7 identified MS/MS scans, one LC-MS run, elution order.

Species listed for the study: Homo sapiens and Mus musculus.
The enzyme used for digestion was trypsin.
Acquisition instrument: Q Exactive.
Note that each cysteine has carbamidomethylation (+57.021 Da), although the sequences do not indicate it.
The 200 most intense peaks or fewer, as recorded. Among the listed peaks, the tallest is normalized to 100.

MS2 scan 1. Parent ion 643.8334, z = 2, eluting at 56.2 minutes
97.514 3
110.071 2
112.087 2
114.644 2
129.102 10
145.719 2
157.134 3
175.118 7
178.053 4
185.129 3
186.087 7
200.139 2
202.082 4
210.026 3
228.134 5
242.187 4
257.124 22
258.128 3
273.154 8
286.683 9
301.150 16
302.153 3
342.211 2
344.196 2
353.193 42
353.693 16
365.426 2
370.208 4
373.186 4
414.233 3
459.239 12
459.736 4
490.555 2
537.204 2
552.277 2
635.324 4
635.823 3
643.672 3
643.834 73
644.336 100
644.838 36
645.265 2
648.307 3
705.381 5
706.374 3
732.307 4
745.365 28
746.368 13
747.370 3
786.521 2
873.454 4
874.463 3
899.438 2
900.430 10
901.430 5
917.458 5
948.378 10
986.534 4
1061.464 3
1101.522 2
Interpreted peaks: y1+ +R at 175.118 | y6+ at 705.381 | y6++ at 353.193 | y8+ +PD at 917.458 | y8++ at 459.239 | b2+ +AN at 186.087 | b3+ +A at 257.124 | b4+ +I at 370.208 | y8-H2O+ at 899.438 | y8-NH3+ at 900.430 | a4+ at 342.211 | prec-NH3++ at 635.324 | prec++ at 643.834 | int(AI-CO) at 157.134 | int(AI) at 185.129 | imm. R-NH3 at 112.087 | b3+ isotope at 258.128 | y6++ isotope at 353.693 | y8++ isotope at 459.736 | prec-NH3++ isotope at 635.823 | prec++ isotope at 644.336 | prec++ 2nd isotope at 644.838 | y8-NH3+ isotope at 901.430
Assignment: ANAIPDGPRGYR
Est. probability: 0.90
Monoisotopic mass: 1285.6527 Da
Precursor error: -0.4 ppm
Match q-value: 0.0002
Likely co-fragmented peptide: SGGVIKPPAMSSR [z=2] - b3+ at 202.082 | b4+ at 301.150 | b5+ at 414.233 | y7+ at 745.365 | y8+ at 873.454

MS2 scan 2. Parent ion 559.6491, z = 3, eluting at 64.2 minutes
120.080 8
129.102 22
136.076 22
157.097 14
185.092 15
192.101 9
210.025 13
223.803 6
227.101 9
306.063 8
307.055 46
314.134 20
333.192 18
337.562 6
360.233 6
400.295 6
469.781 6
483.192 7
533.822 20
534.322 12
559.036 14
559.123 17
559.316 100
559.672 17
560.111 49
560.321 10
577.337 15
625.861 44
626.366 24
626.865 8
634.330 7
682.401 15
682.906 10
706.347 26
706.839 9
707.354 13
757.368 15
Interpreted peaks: y9++ at 533.822 | y10++ +S at 577.337 | y11++ +P at 625.861 | y12++ +L at 682.401 | b2+ +SP at 185.092 | b3+ +E at 314.134 | y1-H2O+ at 129.102 | a2+ at 157.097 | y9++ isotope at 534.322 | y11++ isotope at 626.366 | y11++ 2nd isotope at 626.865 | y12++ isotope at 682.906
Assignment: SPELPSPQAEKRLPK
Est. probability: 0.90
Monoisotopic mass: 1675.9257 Da
Precursor error: -0.1 ppm
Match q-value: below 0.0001
From protein: Mitochondrial disaggregase (CLPB, Q9H078)
Location: 663-677

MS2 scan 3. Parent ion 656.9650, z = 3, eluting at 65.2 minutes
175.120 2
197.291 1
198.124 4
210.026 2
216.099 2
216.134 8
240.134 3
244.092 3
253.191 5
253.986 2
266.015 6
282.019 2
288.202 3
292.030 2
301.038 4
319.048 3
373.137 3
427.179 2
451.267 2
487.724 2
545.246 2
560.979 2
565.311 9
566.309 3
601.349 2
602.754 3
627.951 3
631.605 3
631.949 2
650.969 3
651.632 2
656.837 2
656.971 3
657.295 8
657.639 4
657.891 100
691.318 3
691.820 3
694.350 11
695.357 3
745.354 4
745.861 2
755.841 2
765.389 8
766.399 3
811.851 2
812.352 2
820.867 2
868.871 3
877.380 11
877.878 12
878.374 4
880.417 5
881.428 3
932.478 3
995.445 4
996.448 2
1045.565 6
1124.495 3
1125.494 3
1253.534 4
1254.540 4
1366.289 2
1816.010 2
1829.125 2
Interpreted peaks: y2+ +RL at 288.202 | y3+ +Y at 451.267 | y4+ +N at 565.311 | y5+ +E at 694.350 | y6+ +A at 765.389 | y7+ +D at 880.417 | y8+ +D at 995.445 | y9+ +E at 1124.495 | y10+ +E at 1253.534 | y11++ +K at 691.318 | y12++ +E at 755.841 | y14++ +NE at 877.380 | y15+++ +K at 627.951 | b2+ +SK at 216.134 | b8++ at 487.724 | b9++ +D at 545.246 | b10++ +D at 602.754 | y13-NH3++ at 811.851 | y14-NH3++ at 868.871 | b2-H2O+ at 198.124 | prec-H2O+++ at 650.969 | int(NE-CO) at 216.099 | int(NE) at 244.092 | int(NEE) at 373.137 | y4+ isotope at 566.309 | y11++ isotope at 691.820 | y5+ isotope at 695.357 | y6+ isotope at 766.399 | y13-NH3++ isotope at 812.352 | y14++ isotope at 877.878 | y14++ 2nd isotope at 878.374 | y7+ isotope at 881.428 | y8+ isotope at 996.448 | y9+ isotope at 1125.494 | y10+ isotope at 1254.540
Assignment: SKNEEKEEDDAENYRL
Est. probability: 0.99
Monoisotopic mass: 1967.8708 Da
Precursor error: +1.2 ppm
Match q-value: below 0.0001
From protein: Dimethyladenosine transferase 1, mitochondrial (TFB1M, Q8WVM0)
Location: 331-346

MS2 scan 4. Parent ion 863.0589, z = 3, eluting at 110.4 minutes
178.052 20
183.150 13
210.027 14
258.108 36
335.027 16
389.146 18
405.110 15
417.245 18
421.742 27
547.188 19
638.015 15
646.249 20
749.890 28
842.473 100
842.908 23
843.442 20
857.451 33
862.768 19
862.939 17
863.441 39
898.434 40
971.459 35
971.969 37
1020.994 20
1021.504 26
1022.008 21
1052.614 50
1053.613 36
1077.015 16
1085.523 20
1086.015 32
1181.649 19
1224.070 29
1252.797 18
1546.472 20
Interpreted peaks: y3+ +LER at 417.245 | y7+ at 842.473 | y7++ at 421.742 | y9+ +PI at 1052.614 | y10+ +E at 1181.649 | y14++ at 842.908 | y16++ +EQ at 971.459 | y17++ +V at 1020.994 | y18++ +E at 1085.523 | b3+ +AAD at 258.108 | b5+ +CE at 547.188 | b6+ +V at 646.249 | y15-NH3++ at 898.434 | y18-NH3++ at 1077.015 | int(CEV) at 389.146 | int(DCE) at 405.110 | y16++ isotope at 971.969 | y17++ isotope at 1021.504 | y17++ 2nd isotope at 1022.008 | y9+ isotope at 1053.613 | y18++ isotope at 1086.015
Assignment: AADCEVEQWDSDEPIPAKELER
Est. probability: 0.90
Monoisotopic mass: 2586.1544 Da
Precursor error: +0.2 ppm
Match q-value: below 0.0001
From protein: Glyoxylate reductase/hydroxypyruvate reductase (GRHPR, Q9UBQ7)
Location: 26-47

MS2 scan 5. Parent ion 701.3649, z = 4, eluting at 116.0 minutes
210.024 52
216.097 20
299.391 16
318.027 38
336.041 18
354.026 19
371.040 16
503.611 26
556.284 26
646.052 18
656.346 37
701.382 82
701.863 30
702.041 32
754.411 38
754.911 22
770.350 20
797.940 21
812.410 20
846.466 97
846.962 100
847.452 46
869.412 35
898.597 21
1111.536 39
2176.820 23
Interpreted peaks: y11++ at 656.346 | y13++ +PV at 754.411 | y14++ +S at 797.940 | y15++ +P at 846.466 | b6+ at 770.350 | b7+ +V at 869.412 | b9+ +LE at 1111.536 | b9++ at 556.284 | y13++ isotope at 754.911 | y15++ isotope at 846.962
Assignment: TRGYEYVLEPSPVSLPLDRPQETR
Est. probability: 0.90
Monoisotopic mass: 2801.4348 Da
Precursor error: -1.5 ppm
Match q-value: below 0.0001
From protein: RCC1-like G exchanging factor-like protein (RCC1L, Q96I51)
Location: 152-175

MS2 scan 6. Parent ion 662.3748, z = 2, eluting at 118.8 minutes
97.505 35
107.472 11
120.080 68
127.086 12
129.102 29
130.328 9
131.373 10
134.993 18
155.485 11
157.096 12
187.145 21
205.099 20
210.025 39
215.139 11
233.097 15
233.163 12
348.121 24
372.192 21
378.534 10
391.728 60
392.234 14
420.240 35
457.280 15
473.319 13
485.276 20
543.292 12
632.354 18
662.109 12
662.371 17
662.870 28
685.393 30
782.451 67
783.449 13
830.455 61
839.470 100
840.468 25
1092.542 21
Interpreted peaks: y4+ at 473.319 | y6+ +PD at 685.393 | y7+ +P at 782.451 | y7++ at 391.728 | y8+ +G at 839.470 | y8++ at 420.240 | b3+ +(-17.03)-QIF at 372.192 | b4+ +I at 485.276 | a4+ at 457.280 | prec++ at 662.371 | imm. F at 120.080 | prec++ isotope at 662.870 | y7+ isotope at 783.449 | y8+ isotope at 840.468
Assignment: (-17.03)-QIFIGPPDIKGR
Est. probability: 0.90
Monoisotopic mass: 1322.7347 Da
Precursor error: +0.3 ppm
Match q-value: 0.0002
Likely co-fragmented peptide: TMDFPTPAAAFR [z=2] - b2+ at 233.097 | b3+ at 348.121 | y6+ at 632.354 | y8+ at 830.455 | y10+ at 1092.542

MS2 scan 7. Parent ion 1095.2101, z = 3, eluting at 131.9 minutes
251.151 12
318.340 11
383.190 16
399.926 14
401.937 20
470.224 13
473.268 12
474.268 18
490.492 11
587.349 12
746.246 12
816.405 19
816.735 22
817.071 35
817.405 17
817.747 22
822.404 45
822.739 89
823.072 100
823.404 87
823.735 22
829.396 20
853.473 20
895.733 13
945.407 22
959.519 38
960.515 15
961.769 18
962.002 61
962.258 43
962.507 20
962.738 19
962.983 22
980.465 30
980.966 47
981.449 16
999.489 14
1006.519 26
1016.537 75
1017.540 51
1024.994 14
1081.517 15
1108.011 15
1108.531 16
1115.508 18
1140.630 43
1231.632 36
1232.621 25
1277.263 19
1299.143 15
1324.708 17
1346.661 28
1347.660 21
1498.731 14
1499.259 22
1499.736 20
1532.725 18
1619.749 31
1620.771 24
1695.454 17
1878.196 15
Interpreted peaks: y4+ at 474.268 | y5+ +L at 587.349 | y9+ at 959.519 | y10+ +G at 1016.537 | y12+ +SQ at 1231.632 | y13+ +D at 1346.661 | y14+ +W at 1532.725 | y15+ +S at 1619.749 | y18++ +PGW at 980.465 | y28++ at 1498.731 | b11+ at 1140.630 | b13+ +PS at 1324.708 | y24-NH3++ at 1299.143 | int(PGLD) at 383.190 | y9+ isotope at 960.515 | y18++ isotope at 980.966 | y10+ isotope at 1017.540 | y13+ isotope at 1347.660
Assignment: SLSPGLDTKQLPSPGWSWDSQGPSSTLGLER
Est. probability: 0.90
Monoisotopic mass: 3282.6157 Da
Precursor error: -2.2 ppm
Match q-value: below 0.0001
From protein: Pseudouridylate synthase TRUB2, mitochondrial (TRUB2, O95900)
Location: 297-327